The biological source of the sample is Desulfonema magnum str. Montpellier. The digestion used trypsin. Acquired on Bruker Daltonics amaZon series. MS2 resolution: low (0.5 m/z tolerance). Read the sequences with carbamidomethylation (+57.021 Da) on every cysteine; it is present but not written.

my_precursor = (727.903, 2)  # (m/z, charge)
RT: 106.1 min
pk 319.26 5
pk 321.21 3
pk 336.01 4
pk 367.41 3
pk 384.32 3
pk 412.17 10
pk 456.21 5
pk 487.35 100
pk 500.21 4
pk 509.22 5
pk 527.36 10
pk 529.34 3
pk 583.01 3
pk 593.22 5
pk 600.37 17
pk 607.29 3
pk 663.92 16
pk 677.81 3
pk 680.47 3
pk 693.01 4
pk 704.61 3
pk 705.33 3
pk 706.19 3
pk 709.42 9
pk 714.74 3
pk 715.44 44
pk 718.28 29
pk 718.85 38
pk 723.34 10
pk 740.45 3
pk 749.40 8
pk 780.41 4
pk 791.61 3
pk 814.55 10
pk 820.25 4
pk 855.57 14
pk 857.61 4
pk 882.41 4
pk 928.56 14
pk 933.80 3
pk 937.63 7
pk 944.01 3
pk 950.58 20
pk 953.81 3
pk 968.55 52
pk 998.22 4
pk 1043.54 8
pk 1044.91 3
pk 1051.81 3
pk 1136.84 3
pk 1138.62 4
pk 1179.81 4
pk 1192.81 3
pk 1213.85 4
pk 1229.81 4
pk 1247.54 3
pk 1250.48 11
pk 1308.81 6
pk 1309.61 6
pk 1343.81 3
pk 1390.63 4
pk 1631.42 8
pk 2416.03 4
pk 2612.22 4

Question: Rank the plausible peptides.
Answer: AGIGLDNVDIPAATK, 99%

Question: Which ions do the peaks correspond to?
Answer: 319.26 (y3+), 384.32 (a5+), 412.17 (b5+), 487.35 (y5+), 509.22 (b6-H2O+), 527.36 (b6+), 600.37 (y6+), 607.29 (y12++), 663.92 (y13++), 715.44 (y7+), 718.85 (p-H2O++), 723.34 (b8-NH3+), 740.45 (b8+), 814.55 (y8+), 855.57 (b9+), 928.56 (y9+), 950.58 (b10-H2O+), 968.55 (b10+), 1043.54 (y10+), 1136.84 (b12+), 1138.62 (y11-H2O+)

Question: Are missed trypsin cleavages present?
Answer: No site was missed.

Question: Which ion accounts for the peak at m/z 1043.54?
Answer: For m/z 1043.54, the assignment is y10+: the last 10 residues (DNVDIPAATK), charge 1+.